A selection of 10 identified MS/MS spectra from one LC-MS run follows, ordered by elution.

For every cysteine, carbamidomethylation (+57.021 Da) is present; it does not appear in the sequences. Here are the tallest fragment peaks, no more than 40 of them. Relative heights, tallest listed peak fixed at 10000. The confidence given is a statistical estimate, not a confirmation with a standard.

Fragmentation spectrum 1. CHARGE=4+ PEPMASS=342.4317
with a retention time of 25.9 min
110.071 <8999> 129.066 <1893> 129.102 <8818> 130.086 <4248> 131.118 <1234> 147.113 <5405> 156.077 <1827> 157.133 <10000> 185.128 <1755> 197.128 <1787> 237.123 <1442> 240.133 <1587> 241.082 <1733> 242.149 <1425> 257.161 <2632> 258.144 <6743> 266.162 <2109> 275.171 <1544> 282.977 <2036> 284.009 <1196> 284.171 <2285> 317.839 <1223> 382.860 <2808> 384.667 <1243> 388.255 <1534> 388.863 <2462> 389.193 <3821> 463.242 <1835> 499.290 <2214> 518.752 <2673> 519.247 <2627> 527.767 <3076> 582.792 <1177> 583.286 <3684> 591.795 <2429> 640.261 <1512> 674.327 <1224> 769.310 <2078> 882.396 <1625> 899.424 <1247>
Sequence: ALQEERNELHK
Confidence: 0.99
Theoretical neutral mass: 1365.7001 Da; Backbone bonds with an ion: 5 of 10; Organism: Homo sapiens
Peak labels: 147.11 -> y1; 284.17 -> y2; 463.24 -> y7^2; 527.77 -> y8^2; 591.80 -> y9^2; 185.13 -> b2; 129.10 -> y1-18; 130.09 -> y1-17; 266.16 -> y2-18; 582.79 -> y9-18^2; 583.29 -> y9-17^2; 157.13 -> a2; 242.15 -> LQ internal; 110.07 -> H immonium

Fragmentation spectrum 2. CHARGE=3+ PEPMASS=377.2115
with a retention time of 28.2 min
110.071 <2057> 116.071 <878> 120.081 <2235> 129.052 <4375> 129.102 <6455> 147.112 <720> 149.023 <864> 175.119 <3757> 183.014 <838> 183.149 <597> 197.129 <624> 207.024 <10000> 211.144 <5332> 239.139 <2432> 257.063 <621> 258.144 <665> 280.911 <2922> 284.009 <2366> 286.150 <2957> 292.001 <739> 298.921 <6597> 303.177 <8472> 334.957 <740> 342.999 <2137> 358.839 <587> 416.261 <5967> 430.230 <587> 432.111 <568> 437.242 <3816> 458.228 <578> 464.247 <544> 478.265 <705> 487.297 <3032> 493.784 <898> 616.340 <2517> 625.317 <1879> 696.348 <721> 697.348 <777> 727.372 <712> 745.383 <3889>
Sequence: (ac)-TLKEEALQR
Confidence: 0.99
Theoretical neutral mass: 1128.6139 Da; Backbone bonds with an ion: 8 of 8; Organism: Homo sapiens
Peak labels: 175.12 -> y1; 303.18 -> y2; 416.26 -> y3; 487.30 -> y4; 616.34 -> y5; 745.38 -> y6; 437.24 -> y7^2; 493.78 -> y8^2; 286.15 -> y2-17; 727.37 -> y6-18; 239.14 -> b2-18; 625.32 -> b5-18; 696.35 -> b6-18; 116.07 -> a1; 258.14 -> KE internal

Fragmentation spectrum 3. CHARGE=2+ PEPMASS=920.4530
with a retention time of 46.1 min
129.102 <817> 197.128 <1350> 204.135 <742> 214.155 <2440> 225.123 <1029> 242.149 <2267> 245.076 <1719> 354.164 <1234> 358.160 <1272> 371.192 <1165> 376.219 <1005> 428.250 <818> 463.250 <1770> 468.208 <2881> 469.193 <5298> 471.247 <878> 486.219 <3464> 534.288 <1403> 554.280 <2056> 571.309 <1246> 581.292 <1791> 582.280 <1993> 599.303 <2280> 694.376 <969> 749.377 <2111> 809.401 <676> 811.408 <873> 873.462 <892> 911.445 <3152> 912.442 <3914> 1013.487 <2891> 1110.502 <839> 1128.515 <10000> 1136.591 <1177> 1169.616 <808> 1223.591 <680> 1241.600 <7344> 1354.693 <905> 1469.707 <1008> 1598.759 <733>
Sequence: QLEDIIN(deam)TYGSAASTAGK
Confidence: 0.99
Theoretical neutral mass: 1838.8898 Da; Backbone bonds with an ion: 12 of 17; Organism: Homo sapiens
Peak labels: 204.14 -> y2; 376.22 -> y4; 463.25 -> y5; 534.29 -> y6; 749.38 -> y9; 912.44 -> y10; 1013.49 -> y11; 1128.52 -> y12; 1241.60 -> y13; 1354.69 -> y14; 1469.71 -> y15; 1598.76 -> y16; 242.15 -> b2; 371.19 -> b3; 486.22 -> b4; 599.30 -> b5; 129.10 -> y1-18; 1110.50 -> y12-18; 1223.59 -> y13-18; 225.12 -> b2-17; 354.16 -> b3-17; 468.21 -> b4-18; 469.19 -> b4-17; 581.29 -> b5-18; 582.28 -> b5-17; 694.38 -> b6-18; 809.40 -> b7-18; 214.16 -> a2; 571.31 -> a5; 911.45 -> precursor-18^2; 245.08 -> ED internal; 358.16 -> LED internal; 471.25 -> LEDI internal

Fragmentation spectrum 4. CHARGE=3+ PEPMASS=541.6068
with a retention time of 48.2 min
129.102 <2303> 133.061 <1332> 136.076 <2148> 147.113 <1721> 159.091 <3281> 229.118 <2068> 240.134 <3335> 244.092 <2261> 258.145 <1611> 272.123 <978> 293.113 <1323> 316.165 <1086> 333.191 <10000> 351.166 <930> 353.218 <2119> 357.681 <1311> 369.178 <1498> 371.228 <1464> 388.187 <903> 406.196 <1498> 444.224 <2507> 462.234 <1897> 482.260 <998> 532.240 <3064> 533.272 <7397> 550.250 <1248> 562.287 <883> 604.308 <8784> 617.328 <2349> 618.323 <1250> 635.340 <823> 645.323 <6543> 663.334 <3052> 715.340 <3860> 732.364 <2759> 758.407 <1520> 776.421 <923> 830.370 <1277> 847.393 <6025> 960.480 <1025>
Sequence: EKEYLLN(deam)QAAEWK
Confidence: 0.90
Could also be: EKEYLLNQ(deam)AAEWK, probability 0.05
Localization is not certain.
Theoretical neutral mass: 1621.7988 Da; Backbone bonds with an ion: 10 of 12; Organism: Homo sapiens
Peak labels (first sequence): 147.11 -> y1; 333.19 -> y2; 462.23 -> y3; 533.27 -> y4; 604.31 -> y5; 732.36 -> y6; 847.39 -> y7; 960.48 -> y8; 258.15 -> b2; 550.25 -> b4; 663.33 -> b5; 776.42 -> b6; 129.10 -> y1-18; 316.17 -> y2-17; 444.22 -> y3-18; 715.34 -> y6-17; 357.68 -> y6-18^2; 830.37 -> y7-17; 240.13 -> b2-18; 369.18 -> b3-18; 532.24 -> b4-18; 645.32 -> b5-18; 758.41 -> b6-18; 635.34 -> a5; 229.12 -> LN(deam) internal; 244.09 -> N(deam)Q internal; 272.12 -> AAE internal; 293.11 -> EY internal; 388.19 -> EYL-18 internal; 406.20 -> EYL internal; 136.08 -> Y immonium; 159.09 -> W immonium

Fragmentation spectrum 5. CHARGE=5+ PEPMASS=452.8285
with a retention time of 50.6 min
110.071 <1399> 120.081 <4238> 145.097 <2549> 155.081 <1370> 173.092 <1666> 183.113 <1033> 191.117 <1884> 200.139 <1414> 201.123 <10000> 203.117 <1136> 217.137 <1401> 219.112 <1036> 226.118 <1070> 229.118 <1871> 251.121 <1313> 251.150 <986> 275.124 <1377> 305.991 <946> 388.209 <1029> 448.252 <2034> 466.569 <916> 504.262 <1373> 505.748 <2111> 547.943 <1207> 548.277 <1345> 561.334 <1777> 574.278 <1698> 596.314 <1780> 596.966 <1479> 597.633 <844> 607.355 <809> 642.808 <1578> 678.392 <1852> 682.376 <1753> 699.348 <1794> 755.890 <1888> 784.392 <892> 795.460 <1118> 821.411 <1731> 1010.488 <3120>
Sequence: N(deam)LATAFMIIHHPESTPHQSK
Confidence: 0.99
Theoretical neutral mass: 2259.1106 Da; Backbone bonds with an ion: 10 of 19; Organism: Homo sapiens
Peak labels: 596.31 -> y5; 784.39 -> y7; 1010.49 -> y9; 505.75 -> y9^2; 574.28 -> y10^2; 642.81 -> y11^2; 699.35 -> y12^2; 466.57 -> y12^3; 755.89 -> y13^2; 504.26 -> y13^3; 821.41 -> y14^2; 547.94 -> y14^3; 596.97 -> y15^3; 229.12 -> b2; 173.09 -> y3-17^2; 201.12 -> a2; 191.12 -> AF-28 internal; 219.11 -> AF internal; 251.15 -> IH internal; 275.12 -> HH internal; 388.21 -> IHH internal; 110.07 -> H immonium; 120.08 -> F immonium; 548.28 -> y14^3 13C

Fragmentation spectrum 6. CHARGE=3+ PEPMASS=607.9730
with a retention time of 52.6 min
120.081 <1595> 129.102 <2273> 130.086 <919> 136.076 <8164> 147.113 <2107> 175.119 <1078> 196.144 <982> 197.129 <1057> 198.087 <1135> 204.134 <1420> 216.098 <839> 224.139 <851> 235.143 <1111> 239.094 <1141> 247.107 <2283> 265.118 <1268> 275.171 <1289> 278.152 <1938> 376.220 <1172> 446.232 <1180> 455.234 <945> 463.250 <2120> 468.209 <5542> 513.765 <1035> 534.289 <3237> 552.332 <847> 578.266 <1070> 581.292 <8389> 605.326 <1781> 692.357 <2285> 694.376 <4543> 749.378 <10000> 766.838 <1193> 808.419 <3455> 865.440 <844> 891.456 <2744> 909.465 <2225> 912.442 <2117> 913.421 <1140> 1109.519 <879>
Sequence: (pyro)-QLEDIINTYGSAASTAGK
Confidence: 0.90
Theoretical neutral mass: 1820.8792 Da; Backbone bonds with an ion: 10 of 17; Organism: Homo sapiens
Peak labels: 147.11 -> y1; 204.13 -> y2; 275.17 -> y3; 376.22 -> y4; 463.25 -> y5; 534.29 -> y6; 605.33 -> y7; 692.36 -> y8; 749.38 -> y9; 912.44 -> y10; 129.10 -> y1-18; 130.09 -> y1-17; 1109.52 -> y12-18; 197.13 -> a2; 198.09 -> NT-18 internal; 216.10 -> NT internal; 247.11 -> TY-18 internal; 265.12 -> TY internal; 136.08 -> Y immonium

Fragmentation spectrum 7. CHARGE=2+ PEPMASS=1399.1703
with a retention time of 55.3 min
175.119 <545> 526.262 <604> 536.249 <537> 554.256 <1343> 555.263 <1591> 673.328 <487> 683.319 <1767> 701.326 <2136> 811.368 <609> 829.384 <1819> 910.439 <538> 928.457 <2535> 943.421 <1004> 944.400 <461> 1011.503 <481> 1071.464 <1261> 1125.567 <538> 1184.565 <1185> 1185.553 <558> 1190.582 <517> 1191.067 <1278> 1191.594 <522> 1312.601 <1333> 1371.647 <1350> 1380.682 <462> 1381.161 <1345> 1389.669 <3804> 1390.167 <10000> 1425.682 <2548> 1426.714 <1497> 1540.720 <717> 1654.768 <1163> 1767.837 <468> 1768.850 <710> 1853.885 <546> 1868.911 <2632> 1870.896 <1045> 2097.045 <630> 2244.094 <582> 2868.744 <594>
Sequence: EVTSHFQVTLNDIQLQMEQHNER with an M+1 precursor
Confidence: 0.90
Theoretical neutral mass: 2795.3297 Da; Backbone bonds with an ion: 16 of 22; Organism: Homo sapiens
Peak labels: 175.12 -> y1; 555.26 -> y4; 683.32 -> y5; 943.42 -> y7; 1071.46 -> y8; 1184.57 -> y9; 1312.60 -> y10; 1425.68 -> y11; 1540.72 -> y12; 1654.77 -> y13; 1767.84 -> y14; 1868.91 -> y15; 1190.58 -> y19^2; 554.26 -> b5; 701.33 -> b6; 829.38 -> b7; 928.46 -> b8; 1371.65 -> b12; 536.25 -> b5-18; 811.37 -> b7-18; 910.44 -> b8-18; 1011.50 -> b9-18; 1125.57 -> b10-17; 526.26 -> a5; 673.33 -> a6; 1389.67 -> precursor-18^2; 1390.17 -> precursor-17^2; 1768.85 -> y14 13C

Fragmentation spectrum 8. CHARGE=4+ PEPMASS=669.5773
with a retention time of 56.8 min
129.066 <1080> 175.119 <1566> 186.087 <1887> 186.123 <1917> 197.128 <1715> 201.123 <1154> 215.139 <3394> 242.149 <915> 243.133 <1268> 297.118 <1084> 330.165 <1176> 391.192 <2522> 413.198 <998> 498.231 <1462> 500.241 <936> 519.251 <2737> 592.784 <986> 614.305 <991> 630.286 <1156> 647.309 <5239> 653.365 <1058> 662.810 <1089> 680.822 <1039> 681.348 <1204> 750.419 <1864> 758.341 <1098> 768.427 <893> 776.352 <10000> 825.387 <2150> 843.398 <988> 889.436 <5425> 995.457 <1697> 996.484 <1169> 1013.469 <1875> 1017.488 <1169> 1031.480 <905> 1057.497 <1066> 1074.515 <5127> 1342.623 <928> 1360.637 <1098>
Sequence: EITSHFQSTLTDIQGQIEQQSER
Confidence: 0.99
Theoretical neutral mass: 2674.2835 Da; Backbone bonds with an ion: 12 of 22; Organism: Homo sapiens
Peak labels: 175.12 -> y1; 391.19 -> y3; 519.25 -> y4; 647.31 -> y5; 776.35 -> y6; 889.44 -> y7; 1017.49 -> y8; 1074.52 -> y9; 243.13 -> b2; 843.40 -> b7; 1031.48 -> b9; 1360.64 -> b12; 680.82 -> b12^2; 630.29 -> y5-17; 758.34 -> y6-18; 500.24 -> y8-18^2; 1057.50 -> y9-17; 592.78 -> y10-18^2; 413.20 -> b4-18; 825.39 -> b7-18; 1013.47 -> b9-18; 614.31 -> b11-18^2; 1342.62 -> b12-18; 215.14 -> a2; 186.09 -> QG internal; 242.15 -> IQ internal; 330.17 -> LTD internal

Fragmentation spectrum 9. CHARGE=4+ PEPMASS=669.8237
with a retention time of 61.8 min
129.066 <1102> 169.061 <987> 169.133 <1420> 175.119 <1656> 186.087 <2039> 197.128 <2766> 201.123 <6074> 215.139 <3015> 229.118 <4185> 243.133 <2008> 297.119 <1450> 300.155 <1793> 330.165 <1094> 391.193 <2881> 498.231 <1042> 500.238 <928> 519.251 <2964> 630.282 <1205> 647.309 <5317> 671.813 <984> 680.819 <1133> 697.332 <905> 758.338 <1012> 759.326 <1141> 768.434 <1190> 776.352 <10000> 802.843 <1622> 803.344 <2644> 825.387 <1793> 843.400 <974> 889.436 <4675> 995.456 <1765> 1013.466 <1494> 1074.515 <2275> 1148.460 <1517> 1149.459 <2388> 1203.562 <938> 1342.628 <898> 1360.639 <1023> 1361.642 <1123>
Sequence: EITSHFQSTLTDIQ(deam)GQIEQQSER
Confidence: 0.95
Theoretical neutral mass: 2675.2675 Da; Backbone bonds with an ion: 11 of 22; Organism: Homo sapiens
Peak labels: 175.12 -> y1; 391.19 -> y3; 519.25 -> y4; 647.31 -> y5; 776.35 -> y6; 889.44 -> y7; 1074.52 -> y9; 1203.56 -> y10; 243.13 -> b2; 843.40 -> b7; 1360.64 -> b12; 680.82 -> b12^2; 630.28 -> y5-17; 758.34 -> y6-18; 759.33 -> y6-17; 697.33 -> b6-18; 825.39 -> b7-18; 1013.47 -> b9-18; 1342.63 -> b12-18; 671.81 -> b12-18^2; 215.14 -> a2; 186.09 -> GQ internal; 201.12 -> DI-28 internal; 229.12 -> DI internal; 300.16 -> IQ(deam)G internal; 330.17 -> LTD internal; 1361.64 -> b12 13C

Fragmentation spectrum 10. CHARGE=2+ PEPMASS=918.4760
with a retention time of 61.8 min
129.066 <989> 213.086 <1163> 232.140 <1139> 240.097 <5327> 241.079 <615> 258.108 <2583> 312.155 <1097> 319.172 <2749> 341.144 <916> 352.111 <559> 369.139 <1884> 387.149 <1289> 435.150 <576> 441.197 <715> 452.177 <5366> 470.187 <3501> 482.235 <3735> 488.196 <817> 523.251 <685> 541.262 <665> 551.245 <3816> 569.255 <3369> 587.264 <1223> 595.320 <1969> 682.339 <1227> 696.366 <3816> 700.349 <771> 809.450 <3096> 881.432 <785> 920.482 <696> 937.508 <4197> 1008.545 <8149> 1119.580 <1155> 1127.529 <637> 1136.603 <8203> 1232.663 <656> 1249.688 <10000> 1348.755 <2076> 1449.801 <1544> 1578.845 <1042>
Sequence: EQETVLQAQLTLYSGR
Confidence: 0.99
Theoretical neutral mass: 1834.9425 Da; Backbone bonds with an ion: 13 of 15; Organism: Homo sapiens
Peak labels: 232.14 -> y2; 319.17 -> y3; 482.24 -> y4; 595.32 -> y5; 696.37 -> y6; 809.45 -> y7; 937.51 -> y8; 1008.55 -> y9; 1136.60 -> y10; 1249.69 -> y11; 1348.76 -> y12; 1449.80 -> y13; 1578.85 -> y14; 258.11 -> b2; 387.15 -> b3; 488.20 -> b4; 587.26 -> b5; 700.35 -> b6; 920.48 -> y8-17; 1119.58 -> y10-17; 1232.66 -> y11-17; 240.10 -> b2-18; 241.08 -> b2-17; 369.14 -> b3-18; 470.19 -> b4-18; 569.26 -> b5-18; 682.34 -> b6-18; 881.43 -> b8-18

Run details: Sampled organism(s): Homo sapiens. Proteolysis: trypsin. The data were collected using HCD fragmentation.